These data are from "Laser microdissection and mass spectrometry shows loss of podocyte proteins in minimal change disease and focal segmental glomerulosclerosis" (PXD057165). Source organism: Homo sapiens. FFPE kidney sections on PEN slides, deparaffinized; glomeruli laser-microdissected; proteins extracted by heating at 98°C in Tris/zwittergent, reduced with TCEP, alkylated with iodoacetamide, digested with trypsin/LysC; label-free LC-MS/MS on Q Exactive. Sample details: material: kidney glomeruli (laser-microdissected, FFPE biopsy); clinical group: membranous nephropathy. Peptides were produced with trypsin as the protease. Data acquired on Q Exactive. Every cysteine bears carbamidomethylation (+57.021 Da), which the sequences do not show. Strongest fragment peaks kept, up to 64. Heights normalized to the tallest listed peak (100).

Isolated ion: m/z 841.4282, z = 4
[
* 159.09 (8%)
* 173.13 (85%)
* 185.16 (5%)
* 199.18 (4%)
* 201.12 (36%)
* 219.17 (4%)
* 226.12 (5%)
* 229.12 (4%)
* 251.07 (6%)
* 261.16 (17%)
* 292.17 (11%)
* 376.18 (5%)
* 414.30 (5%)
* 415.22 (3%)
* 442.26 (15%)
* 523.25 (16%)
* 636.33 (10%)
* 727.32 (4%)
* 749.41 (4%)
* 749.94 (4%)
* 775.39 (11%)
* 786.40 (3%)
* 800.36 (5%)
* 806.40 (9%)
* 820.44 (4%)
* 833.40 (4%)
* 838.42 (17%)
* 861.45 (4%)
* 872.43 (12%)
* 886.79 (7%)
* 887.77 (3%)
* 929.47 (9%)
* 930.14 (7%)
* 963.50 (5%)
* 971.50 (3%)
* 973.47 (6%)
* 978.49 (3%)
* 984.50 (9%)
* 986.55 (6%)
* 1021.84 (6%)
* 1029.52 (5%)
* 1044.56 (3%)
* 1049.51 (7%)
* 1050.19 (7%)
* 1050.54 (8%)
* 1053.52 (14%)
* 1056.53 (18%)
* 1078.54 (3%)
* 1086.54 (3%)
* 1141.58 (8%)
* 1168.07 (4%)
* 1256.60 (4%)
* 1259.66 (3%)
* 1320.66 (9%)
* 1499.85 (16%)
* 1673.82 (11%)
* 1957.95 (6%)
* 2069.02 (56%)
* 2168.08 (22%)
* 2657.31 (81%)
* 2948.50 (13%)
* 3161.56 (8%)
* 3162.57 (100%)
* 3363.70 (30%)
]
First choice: SIVDYKPNLDLLEQQHQLIQEALIFDNK with a calcium ion in place of two protons (+37.947 Da); the site is not settled (prob. 40%)
Observed mass: 3361.684 Da
Peaks accounted for:
| m/z | ion |
|---|---|
| 173.13 | a(2) |
| 201.12 | b(2) |
| 261.16 | y(2) |
| 292.17 | int YK |
| 376.18 | y(3) |
| 415.22 | b(4) |
| 523.25 | y(4) |
| 636.33 | y(5) |
| 749.41 | y(6) |
| 786.40 | b(7)-NH3 |
| 1021.84 | y(25)+++ |
| 1320.66 | y(22)-NH3++ |
| 2657.31 | y(22) |
| 2948.50 | y(24) |
| 3162.57 | y(26) |